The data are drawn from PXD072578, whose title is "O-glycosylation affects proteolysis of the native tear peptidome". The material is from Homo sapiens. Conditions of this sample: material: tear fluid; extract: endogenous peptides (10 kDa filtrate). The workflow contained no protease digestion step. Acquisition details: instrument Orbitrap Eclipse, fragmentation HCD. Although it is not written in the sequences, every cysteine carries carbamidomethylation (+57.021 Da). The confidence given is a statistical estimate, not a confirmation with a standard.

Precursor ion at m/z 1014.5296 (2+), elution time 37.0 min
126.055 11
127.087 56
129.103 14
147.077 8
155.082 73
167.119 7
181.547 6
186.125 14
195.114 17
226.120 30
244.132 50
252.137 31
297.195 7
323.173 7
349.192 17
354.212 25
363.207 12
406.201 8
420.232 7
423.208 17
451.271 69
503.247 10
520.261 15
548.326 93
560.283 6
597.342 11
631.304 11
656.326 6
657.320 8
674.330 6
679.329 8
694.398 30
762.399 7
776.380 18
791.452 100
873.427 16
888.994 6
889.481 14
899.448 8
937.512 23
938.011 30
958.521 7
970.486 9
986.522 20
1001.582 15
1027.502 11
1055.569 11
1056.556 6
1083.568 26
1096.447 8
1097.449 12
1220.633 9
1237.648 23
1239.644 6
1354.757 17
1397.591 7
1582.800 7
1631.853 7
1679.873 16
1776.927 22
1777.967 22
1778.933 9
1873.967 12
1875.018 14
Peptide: GPPPPGGNPQQPLPPPAGKPQ (prob. 99%)
Formula: C92H142N26O26; Explained intensity: 70%; Backbone bonds with an ion: 12 of 20; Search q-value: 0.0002; Source protein: Basic salivary proline-rich protein 3 (PRB3, Q04118); Protein's organism: Homo sapiens; Observed mass: 2027.045 Da
Identified fragments:
126.055 11 ?
127.087 56 a2
129.103 14 ?
147.077 8 y1
155.082 73 b2
167.119 7 int PP-CO
181.547 6 ?
186.125 14 int GK
195.114 17 int PP
226.120 30 y2-H2O
244.132 50 y2
252.137 31 b3
297.195 7 ?
323.173 7 int PPAG
349.192 17 b4
354.212 25 ?
363.207 12 int PPPA
406.201 8 ?
420.232 7 ?
423.208 17 ?
451.271 69 int PPAGK
503.247 10 ?
520.261 15 ?
548.326 93 int PPPAGK
560.283 6 b7
597.342 11 y6
631.304 11 ?
656.326 6 b8-H2O
657.320 8 ?
674.330 6 b8
679.329 8 ?
694.398 30 y7
762.399 7 ?
776.380 18 ?
791.452 100 y8
873.427 16 ?
888.994 6 y18^2
889.481 14 ?
899.448 8 b10
937.512 23 y19^2
938.011 30 y19^2+i
958.521 7 ?
970.486 9 ?
986.522 20 ?
1001.582 15 y10
1027.502 11 b11
1055.569 11 ?
1056.556 6 ?
1083.568 26 ?
1096.447 8 ?
1097.449 12 ?
1220.633 9 b13-NH3
1237.648 23 b13
1239.644 6 ?
1354.757 17 y13
1397.591 7 ?
1582.800 7 b17-NH3
1631.853 7 ?
1679.873 16 y17
1776.927 22 y18
1777.967 22 ?
1778.933 9 ?
1873.967 12 y19
1875.018 14 ?